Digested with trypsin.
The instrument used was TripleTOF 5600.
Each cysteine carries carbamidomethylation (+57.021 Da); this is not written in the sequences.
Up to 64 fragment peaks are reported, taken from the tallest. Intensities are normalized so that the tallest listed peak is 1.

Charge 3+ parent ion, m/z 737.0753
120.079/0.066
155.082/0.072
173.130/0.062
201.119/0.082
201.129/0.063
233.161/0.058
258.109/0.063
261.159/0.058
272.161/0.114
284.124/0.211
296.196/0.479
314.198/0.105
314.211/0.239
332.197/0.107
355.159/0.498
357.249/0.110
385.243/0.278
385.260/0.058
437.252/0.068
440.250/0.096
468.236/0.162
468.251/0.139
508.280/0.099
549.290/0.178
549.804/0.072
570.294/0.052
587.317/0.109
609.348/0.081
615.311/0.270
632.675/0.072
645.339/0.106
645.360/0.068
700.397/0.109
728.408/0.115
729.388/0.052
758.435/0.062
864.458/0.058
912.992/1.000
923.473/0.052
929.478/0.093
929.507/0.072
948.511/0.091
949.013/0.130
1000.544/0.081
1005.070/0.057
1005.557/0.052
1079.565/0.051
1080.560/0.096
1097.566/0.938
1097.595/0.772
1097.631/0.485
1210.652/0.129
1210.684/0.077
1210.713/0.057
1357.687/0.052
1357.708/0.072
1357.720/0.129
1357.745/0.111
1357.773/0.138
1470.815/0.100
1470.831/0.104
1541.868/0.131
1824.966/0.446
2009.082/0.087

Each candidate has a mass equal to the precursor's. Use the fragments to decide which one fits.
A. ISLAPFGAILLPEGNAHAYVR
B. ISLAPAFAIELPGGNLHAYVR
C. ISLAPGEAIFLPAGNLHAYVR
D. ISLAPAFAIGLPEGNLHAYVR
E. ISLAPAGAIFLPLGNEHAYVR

C, that is, ISLAPGEAIFLPAGNLHAYVR.

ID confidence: almost certain
Fragment matches:
- 437.252: y3
- 508.280: y4
- 645.339: y5
- 758.435: y6
- 929.507: y8
- 1000.544: y9
- 1097.595: y10
- 549.290: y10^2
- 1210.684: y11
- 1357.745: y12
- 1470.815: y13
- 1541.868: y14
- 864.458: y16^2
- 1824.966: y17
- 912.992: y17^2
- 948.511: y18^2
- 632.675: y18^3
- 2009.082: y19
- 1005.070: y19^2
- 314.211: b3
- 385.243: b4
- 1080.560: y10-17
- 296.196: b3-18
- 173.130: a2
- 357.249: a4
- 155.082: PG internal
- 258.109: GEA internal
- 261.159: IF internal
- 272.161: SLA internal
- 284.124: PGE internal
- 332.197: AIF internal
- 355.159: APGE internal
- 615.311: PGEAIF internal
- 120.079: imm. F
- 949.013: y18^2 isotope